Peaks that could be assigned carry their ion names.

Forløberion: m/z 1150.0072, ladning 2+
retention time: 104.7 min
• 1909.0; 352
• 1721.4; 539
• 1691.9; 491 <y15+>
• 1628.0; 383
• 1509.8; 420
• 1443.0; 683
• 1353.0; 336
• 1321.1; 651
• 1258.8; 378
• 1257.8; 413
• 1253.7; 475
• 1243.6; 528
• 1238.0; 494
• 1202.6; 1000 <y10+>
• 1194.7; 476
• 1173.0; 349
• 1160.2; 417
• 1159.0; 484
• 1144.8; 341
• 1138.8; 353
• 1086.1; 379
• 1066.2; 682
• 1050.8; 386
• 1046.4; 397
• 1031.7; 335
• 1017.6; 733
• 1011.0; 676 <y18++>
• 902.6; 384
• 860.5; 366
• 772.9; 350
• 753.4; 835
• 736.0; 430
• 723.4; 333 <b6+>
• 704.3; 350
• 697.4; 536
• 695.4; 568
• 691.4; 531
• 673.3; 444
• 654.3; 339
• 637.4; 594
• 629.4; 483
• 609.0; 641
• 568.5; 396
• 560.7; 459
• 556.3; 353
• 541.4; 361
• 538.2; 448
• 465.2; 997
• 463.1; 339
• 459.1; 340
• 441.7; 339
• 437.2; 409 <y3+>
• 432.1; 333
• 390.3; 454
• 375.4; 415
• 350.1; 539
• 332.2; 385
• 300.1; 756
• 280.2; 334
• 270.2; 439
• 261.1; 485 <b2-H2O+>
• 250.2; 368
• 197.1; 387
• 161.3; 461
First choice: YDLSEDASTDTAM(ox)IFGEVYR
Match probability: 90%
Competing matches: n/a
Mods: oxidation on M13
Formula: C99H147N23O38S
Calculated mass: 2297.9998 Da
Precursor mass error: +0.0 ppm
Matched intensity: 11%
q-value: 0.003
Protein's organism: Deinococcus radiodurans
Neutral mass: 2298.000 Da

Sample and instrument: Cleavage enzyme: trypsin. Peptides were fragmented with HCD. Fragment masses are of low resolution, good to about 0.5 m/z.